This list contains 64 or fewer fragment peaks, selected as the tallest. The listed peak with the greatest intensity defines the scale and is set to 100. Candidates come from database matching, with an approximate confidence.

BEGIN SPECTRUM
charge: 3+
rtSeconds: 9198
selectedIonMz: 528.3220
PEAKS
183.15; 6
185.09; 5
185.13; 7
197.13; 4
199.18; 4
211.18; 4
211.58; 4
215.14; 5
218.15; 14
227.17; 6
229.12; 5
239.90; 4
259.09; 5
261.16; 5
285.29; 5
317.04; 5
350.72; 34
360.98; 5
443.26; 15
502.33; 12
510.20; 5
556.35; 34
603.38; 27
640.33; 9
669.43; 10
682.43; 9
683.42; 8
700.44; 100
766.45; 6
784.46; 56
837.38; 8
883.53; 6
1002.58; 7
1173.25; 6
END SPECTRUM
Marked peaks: {"y4": 502.33, "y5": 603.38, "y6": 700.44, "y6 2+": 350.72, "b5": 443.26, "b6": 556.35, "b7": 669.43, "b8": 784.46, "b9": 883.53, "y6-H2O": 682.43, "y6-NH3": 683.42, "b8-H2O": 766.45, "internal AL": 185.13, "internal VP": 197.13, "internal LL-CO": 199.18, "internal TL": 215.14, "internal LL": 227.17, "internal LD": 229.12}
Plausible peptides:
1) KATAALLDVPTTLLR - near certain, 99%
Chemical formula: C71H127N19O21
Mass error: -0.8 ppm
Share of listed intensity explained: 78%
Bonds covered: 7 of 14
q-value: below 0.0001
Protein match: magnesium chelatase (bchH-3, H2VFJ9)
Position in protein: 422-436
Measured neutral mass: 1581.944 Da
Order not shown by the fragments: K1-A5, T12-R15

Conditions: Biological source: Chlorobaculum tepidum TLS. Experimental condition: material: whole cell lysate; time: 40 hours post incubation. Digestion protease: trypsin. Fragmentation mode: HCD.